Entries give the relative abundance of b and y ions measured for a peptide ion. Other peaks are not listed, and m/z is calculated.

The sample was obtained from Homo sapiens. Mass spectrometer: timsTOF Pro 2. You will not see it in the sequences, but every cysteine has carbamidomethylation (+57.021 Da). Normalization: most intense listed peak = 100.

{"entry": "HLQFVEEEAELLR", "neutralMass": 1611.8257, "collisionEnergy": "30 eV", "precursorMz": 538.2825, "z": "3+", "mz": [379.209, 401.287, 526.277, 530.330, 601.367, 625.346, 754.388, 859.452, 883.431, 988.495], "intensity": [60, 42, 48, 100, 9, 26, 4, 38, 23, 46], "label": ["b3", "y3", "b4", "y4", "y5", "b5", "b6", "y7", "b7", "y8"]}

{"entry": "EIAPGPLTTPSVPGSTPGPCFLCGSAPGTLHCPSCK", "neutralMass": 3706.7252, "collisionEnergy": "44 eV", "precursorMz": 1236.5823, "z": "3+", "mz": [678.382, 880.477, 901.402, 1059.471, 1156.524, 1163.631, 1273.058], "intensity": [69, 27, 57, 59, 81, 65, 100], "label": ["b7", "b9", "y7", "y9", "y10", "b12", "y24 2+"]}

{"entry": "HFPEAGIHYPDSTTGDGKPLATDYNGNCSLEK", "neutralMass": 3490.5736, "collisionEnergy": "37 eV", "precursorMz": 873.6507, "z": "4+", "mz": [285.135, 445.219, 511.230, 526.751, 582.267, 676.307, 750.345, 752.373, 791.364, 807.367, 863.379, 889.432, 955.937, 1052.495, 1070.994, 1220.550, 1300.547], "intensity": [75, 98, 64, 100, 42, 54, 28, 16, 42, 39, 62, 31, 33, 55, 15, 43, 18], "label": ["b2", "b8 2+", "b4", "b9 2+", "b5", "b12 2+", "y6", "b7", "y14 2+", "y7", "b16 2+", "b8", "b18 2+", "b9", "y20 2+", "y23 2+", "y11"]}

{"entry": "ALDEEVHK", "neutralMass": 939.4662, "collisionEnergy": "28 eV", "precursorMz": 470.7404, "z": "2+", "mz": [284.172, 383.240, 512.283, 558.241, 641.325, 756.352, 869.436], "intensity": [26, 27, 32, 23, 59, 100, 19], "label": ["y2", "y3", "y4", "b5", "y5", "y6", "y7"]}

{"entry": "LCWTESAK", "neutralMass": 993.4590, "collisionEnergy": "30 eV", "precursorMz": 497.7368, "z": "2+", "mz": [434.225, 460.201, 535.272, 721.352, 777.324, 881.382], "intensity": [45, 52, 100, 47, 41, 67], "label": ["y4", "b3", "y5", "y6", "b6", "y7"]}

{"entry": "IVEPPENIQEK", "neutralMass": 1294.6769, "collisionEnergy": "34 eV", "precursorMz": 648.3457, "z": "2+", "mz": [276.155, 404.214, 439.255, 517.298, 631.341, 857.436, 954.489, 1020.536, 1083.532, 1182.600], "intensity": [74, 100, 51, 54, 51, 76, 92, 42, 53, 51], "label": ["y2", "y3", "b4", "y4", "y5", "y7", "y8", "b9", "y9", "y10"]}

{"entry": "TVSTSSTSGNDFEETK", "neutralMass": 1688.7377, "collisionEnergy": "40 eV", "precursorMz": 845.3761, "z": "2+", "mz": [288.155, 377.203, 506.246, 939.405, 1026.438, 1127.485, 1489.629], "intensity": [56, 53, 100, 77, 84, 57, 7], "label": ["b3", "y3", "y4", "y8", "y9", "y10", "y14"]}

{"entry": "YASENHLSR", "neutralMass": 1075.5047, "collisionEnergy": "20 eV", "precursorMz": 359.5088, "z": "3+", "mz": [262.151, 375.235, 378.193, 421.709, 457.228, 512.294, 626.337, 755.379, 842.411], "intensity": [25, 39, 44, 100, 38, 30, 33, 26, 25], "label": ["y2", "y3", "y6 2+", "y7 2+", "y8 2+", "y4", "y5", "y6", "y7"]}